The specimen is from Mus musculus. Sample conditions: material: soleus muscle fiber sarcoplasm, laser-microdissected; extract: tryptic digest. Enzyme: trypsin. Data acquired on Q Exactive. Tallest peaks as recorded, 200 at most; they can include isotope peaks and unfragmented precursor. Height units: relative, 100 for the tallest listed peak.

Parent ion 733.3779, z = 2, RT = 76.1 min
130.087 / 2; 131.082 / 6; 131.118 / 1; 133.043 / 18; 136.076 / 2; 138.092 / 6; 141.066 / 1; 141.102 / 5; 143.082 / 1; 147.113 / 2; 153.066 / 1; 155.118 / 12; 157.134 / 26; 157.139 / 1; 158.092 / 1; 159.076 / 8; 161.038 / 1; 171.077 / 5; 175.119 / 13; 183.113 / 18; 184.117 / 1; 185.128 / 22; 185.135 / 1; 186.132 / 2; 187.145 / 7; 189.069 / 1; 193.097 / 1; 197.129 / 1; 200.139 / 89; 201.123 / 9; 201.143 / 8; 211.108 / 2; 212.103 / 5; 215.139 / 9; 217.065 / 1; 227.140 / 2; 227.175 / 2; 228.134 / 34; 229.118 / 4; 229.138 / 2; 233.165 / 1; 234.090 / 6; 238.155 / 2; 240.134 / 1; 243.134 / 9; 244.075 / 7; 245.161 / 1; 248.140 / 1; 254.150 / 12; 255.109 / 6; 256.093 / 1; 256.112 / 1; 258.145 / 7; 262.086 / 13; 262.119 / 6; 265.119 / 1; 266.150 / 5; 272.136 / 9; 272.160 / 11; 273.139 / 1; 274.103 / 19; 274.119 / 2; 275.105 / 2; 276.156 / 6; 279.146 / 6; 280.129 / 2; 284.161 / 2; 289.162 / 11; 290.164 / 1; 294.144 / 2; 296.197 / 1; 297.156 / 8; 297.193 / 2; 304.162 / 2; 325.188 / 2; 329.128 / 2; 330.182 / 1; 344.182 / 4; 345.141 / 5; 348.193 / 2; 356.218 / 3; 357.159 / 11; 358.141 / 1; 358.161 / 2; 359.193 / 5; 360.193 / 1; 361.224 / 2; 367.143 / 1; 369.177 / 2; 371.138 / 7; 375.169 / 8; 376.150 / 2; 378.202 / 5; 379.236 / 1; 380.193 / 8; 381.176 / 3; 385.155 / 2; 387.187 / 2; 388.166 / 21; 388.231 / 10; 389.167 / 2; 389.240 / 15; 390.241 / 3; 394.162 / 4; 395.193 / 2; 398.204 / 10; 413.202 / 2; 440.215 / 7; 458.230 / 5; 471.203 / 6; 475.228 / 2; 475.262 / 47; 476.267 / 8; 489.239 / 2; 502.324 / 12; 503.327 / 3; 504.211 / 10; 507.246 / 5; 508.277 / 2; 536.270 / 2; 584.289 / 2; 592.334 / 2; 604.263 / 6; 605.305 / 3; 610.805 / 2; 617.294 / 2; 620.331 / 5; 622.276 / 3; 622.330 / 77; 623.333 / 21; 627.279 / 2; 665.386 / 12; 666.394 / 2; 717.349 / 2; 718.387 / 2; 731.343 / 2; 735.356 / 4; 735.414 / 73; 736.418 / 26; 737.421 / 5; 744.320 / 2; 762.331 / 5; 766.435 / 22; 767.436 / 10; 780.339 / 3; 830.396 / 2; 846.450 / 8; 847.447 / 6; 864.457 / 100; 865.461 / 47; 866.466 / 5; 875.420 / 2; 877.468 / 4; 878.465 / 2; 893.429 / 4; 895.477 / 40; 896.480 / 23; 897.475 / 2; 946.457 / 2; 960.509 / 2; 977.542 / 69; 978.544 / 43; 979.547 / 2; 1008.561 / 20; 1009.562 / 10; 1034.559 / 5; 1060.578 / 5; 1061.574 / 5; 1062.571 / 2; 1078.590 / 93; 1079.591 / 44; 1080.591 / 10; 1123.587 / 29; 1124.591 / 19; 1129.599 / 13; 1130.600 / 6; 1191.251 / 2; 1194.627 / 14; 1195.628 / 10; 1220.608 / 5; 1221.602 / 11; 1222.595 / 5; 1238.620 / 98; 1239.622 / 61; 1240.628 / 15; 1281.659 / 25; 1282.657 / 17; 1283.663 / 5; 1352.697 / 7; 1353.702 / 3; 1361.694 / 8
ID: NLC(cam)TLELFSVNR [99%]
Modifications: carbamidomethylation on C3; Calculated monoisotopic mass: 1464.7395 Da; Error: +1.2 ppm; Explained intensity: 63%; Cleavages seen: 10 of 11; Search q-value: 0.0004; Protein match: Titin (Ttn, A2ASS6); Measured neutral mass: 1464.741 Da; Order taken from the database: N1-L2
Marked peaks: 864.457 is y7, 1238.620 is y10, 1078.590 is y9, 200.139 is a2, 622.330 is y5, 735.414 is y6, 977.542 is y8, 1239.622 is y10 M+1, 865.461 is y7 M+1, 475.262 is y4, 1079.591 is y9 M+1, 978.544 is y8 M+1, 228.134 is b2, 736.418 is y6 M+1, 388.166 is b3, 623.333 is y5 M+1, 133.043 is imm. C(cam), 1240.628 is y10 M+2, 262.086 is C(cam)T internal, 175.119 is y1, 1221.602 is y10-NH3, 357.159 is LC(cam)T-H2O internal, 289.162 is y2, 388.231 is y3, 1080.591 is y9 M+2, 504.211 is C(cam)TLE internal, 272.136 is y2-NH3, 215.139 is TL internal, 243.134 is LE internal, 201.143 is a2 M+1, 476.267 is y4 M+1, 846.450 is y7-H2O, 375.169 is LC(cam)T internal, 244.075 is C(cam)T-H2O internal, 371.138 is b3-NH3, 187.145 is TL-CO internal, 234.090 is C(cam)T-CO internal, 471.203 is b4-H2O, 847.447 is y7-H2O M+1, 1222.595 is y10-NH3 M+1, 1220.608 is y10-H2O, 1061.574 is y9-H2O M+1, 866.466 is y7 M+2, 1060.578 is y9-H2O, 737.421 is y6 M+2, 344.182 is TLE internal, 356.218 is LEL internal, 605.305 is y5-NH3, 718.387 is y6-NH3, 389.167 is b3 M+1, 358.161 is LC(cam)T-H2O internal M+1, 979.547 is y8 M+2, 584.289 is b5-H2O, 229.138 is b2 M+1, 610.805 is y10-H2O++, 1062.571 is y9-H2O M+2, 960.509 is y8-NH3, 211.108 is b2-NH3, 348.193 is LFS internal, 731.343 is b6, 330.182 is LFS-H2O internal, 158.092 is y1-NH3, 290.164 is y2 M+1, 197.129 is TL-H2O internal, 273.139 is y2-NH3 M+1
Another precursor seems to contribute: LASADIETYLLEK (2+, m/z 733.39): 147.113 is y1, 185.128 is b2, 272.160 is b3, 276.156 is y2, 389.240 is y3, 502.324 is y4, 665.386 is y5, 766.435 is y6, 895.477 is y7, 1008.561 is y8, 1123.587 is y9, 1194.627 is y10, 1281.659 is y11, 1352.697 is y12